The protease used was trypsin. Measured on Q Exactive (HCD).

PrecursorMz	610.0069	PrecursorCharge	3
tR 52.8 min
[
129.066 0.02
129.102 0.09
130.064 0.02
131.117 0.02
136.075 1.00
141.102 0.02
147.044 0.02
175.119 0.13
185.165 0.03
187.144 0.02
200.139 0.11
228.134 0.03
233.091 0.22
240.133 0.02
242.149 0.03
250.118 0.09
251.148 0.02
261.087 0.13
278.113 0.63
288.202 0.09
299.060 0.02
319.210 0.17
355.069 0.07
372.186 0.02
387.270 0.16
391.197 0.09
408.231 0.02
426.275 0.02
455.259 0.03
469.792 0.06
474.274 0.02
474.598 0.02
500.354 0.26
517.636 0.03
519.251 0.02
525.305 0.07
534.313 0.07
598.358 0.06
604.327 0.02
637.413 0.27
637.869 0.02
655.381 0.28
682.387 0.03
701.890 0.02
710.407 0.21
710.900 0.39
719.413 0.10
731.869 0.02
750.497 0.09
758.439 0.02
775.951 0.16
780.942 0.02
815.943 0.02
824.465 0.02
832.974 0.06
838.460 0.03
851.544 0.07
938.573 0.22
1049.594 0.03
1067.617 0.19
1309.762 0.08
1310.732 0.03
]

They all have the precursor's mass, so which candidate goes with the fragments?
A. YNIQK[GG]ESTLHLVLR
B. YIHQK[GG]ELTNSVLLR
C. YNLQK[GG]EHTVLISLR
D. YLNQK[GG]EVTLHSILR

Answer: A
Match counts for b and y ions: 21 for A, 4 for B, 14 for C and 12 for D.

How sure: very high, 99%
Peak annotations: {"y1 +R": 175.12, "y2 +L": 288.20, "y3 +V": 387.27, "y4 +L": 500.35, "y5 +H": 637.41, "y5++": 319.21, "y6 +L": 750.50, "y7 +T": 851.54, "y7++": 426.28, "y8 +S": 938.57, "y8++": 469.79, "y9 +E": 1067.62, "y9++": 534.31, "y10 +K[GG]": 1309.76, "y10++": 655.38, "y11++ +Q": 719.41, "y12++ +I": 775.95, "y12+++": 517.64, "y13++ +N": 832.97, "b2 +YN": 278.11, "b3 +I": 391.20, "b4 +Q": 519.25, "y9-H2O++": 525.31, "y11-H2O++": 710.41, "y11-NH3++": 710.90, "y13-NH3++": 824.47, "b2-NH3": 261.09, "a2": 250.12, "parent-NH3+++": 604.33, "internal NI-CO": 200.14, "internal NI": 228.13, "internal IQ": 242.15, "internal LH": 251.15, "internal K[GG]E": 372.19, "Imm-Y": 136.08}